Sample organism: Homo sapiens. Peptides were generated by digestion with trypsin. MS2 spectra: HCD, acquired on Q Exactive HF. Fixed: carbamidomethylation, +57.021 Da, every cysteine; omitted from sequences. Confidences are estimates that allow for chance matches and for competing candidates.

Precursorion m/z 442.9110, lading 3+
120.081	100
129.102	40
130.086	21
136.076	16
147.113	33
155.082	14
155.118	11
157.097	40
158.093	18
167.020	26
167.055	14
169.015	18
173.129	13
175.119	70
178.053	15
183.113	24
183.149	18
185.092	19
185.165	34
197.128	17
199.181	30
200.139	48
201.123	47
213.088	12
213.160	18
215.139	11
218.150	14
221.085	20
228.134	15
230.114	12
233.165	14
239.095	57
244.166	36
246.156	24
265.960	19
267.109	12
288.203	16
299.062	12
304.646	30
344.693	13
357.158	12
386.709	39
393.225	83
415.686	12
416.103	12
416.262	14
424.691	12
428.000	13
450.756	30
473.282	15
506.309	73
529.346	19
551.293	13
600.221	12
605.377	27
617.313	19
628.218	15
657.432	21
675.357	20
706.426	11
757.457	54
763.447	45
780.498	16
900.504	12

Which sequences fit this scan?
SPLEHGTVLFAR 99%

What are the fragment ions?
175.119 y1
246.156 y2
393.225 y3
506.309 y4
605.377 y5
706.426 y6
763.447 y7
900.504 y8
450.756 y8^2
185.092 b2
158.093 y1-NH3
157.097 a2
120.081 imm. F

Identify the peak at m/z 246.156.
m/z 246.156 is identified as y2, representing the last 2 residues (AR), charge 1+.